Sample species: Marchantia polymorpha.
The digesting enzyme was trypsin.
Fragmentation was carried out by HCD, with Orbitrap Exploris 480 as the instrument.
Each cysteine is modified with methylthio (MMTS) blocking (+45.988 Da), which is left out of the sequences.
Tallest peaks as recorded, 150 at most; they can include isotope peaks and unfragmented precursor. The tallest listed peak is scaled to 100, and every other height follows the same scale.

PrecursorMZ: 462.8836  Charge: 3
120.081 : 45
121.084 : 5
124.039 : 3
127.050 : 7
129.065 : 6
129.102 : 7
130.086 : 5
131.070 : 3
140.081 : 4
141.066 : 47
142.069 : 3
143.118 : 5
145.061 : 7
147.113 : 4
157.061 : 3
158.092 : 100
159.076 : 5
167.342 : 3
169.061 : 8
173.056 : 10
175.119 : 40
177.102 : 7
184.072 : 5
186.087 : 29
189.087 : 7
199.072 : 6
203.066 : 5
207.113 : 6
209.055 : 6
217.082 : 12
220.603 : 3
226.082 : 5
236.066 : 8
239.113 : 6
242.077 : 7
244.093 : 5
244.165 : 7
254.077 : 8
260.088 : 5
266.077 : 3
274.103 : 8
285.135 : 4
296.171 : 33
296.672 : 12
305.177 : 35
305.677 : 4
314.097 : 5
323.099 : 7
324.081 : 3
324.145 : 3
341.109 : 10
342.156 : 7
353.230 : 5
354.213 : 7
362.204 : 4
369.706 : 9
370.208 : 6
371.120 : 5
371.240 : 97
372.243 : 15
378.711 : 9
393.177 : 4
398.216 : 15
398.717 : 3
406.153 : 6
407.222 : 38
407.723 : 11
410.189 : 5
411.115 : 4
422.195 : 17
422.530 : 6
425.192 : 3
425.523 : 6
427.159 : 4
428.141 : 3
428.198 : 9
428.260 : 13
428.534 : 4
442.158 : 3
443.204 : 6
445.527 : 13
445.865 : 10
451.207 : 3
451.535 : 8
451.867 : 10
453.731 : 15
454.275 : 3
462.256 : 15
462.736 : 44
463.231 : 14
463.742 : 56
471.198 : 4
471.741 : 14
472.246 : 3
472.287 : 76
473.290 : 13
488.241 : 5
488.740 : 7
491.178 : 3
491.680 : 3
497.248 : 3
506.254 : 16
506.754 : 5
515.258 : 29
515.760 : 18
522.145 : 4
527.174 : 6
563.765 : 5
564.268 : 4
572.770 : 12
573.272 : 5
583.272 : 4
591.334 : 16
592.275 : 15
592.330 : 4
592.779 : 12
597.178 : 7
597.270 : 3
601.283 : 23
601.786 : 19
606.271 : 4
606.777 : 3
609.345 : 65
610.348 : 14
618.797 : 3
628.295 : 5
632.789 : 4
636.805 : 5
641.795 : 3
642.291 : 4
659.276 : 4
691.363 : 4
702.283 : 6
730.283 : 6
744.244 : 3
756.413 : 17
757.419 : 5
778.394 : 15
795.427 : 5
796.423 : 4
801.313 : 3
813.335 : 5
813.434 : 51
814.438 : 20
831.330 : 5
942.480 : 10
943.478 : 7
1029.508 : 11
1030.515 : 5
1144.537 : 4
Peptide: NAGDSEGFHTPVR - 0.99
Formula: C58H87N19O21
Explained intensity: 67%
Bond coverage: 11 of 12
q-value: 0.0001
Measured neutral mass: 1385.629 Da
Peak annotations:
a2	158.092
y3	371.240
y4	472.287
y5	609.345
y7	813.434
Imm-F	120.081
y1	175.119
y7²⁺	407.222
y5²⁺	305.177
y5-H2O²⁺	296.171
y9²⁺	515.258
b2	186.087
y11²⁺	601.283
y7 iso1	814.438
y11²⁺ iso1	601.786
y9²⁺ iso1	515.760
y6	756.413
y9-H2O²⁺	506.254
y5-H2O	591.334
y11-H2O²⁺	592.275
y3 iso1	372.243
y7-H2O²⁺	398.216
y5 iso1	610.348
y8²⁺	471.741
y4 iso1	473.290
internal-SE	217.082
y10²⁺	572.770
y5-H2O²⁺ iso1	296.672
y11-H2O²⁺ iso1	592.779
y7²⁺ iso1	407.723
y9	1029.508
b4-NH3	341.109
internal-GD	173.056
y8	942.480
y6²⁺	378.711
y6-H2O²⁺	369.706
internal-SEG	274.103
b2-NH3	169.061
internal-GFH	342.156
y3-NH3	354.213
y8 iso1	943.478
internal-SE-CO	189.087
internal-GDS-H2O	242.077
internal-GD-CO	145.061
y6-H2O²⁺ iso1	370.208
internal-HT	239.113
internal-GFHT	443.204
internal-AG	129.065
internal-SE-H2O	199.072
y10-H2O²⁺	563.765
b3-NH3	226.082
y9 iso1	1030.515
internal-AGD	244.093
internal-DS	203.066
y7-H2O	795.427
y3-H2O	353.230
y12²⁺	636.805
y10²⁺ iso1	573.272
y9-H2O²⁺ iso1	506.754
internal-GDS	260.088
Imm-F iso1	121.084
y6 iso1	757.419
y5²⁺ iso1	305.677
b5-H2O	427.159
internal-FH	285.135
y10	1144.537
y10-H2O²⁺ iso1	564.268
internal-EGFH	471.198
y7-H2O iso1	796.423
y4-H2O	454.275
y8²⁺ iso1	472.246
y7-H2O²⁺ iso1	398.717
b5-NH3	428.141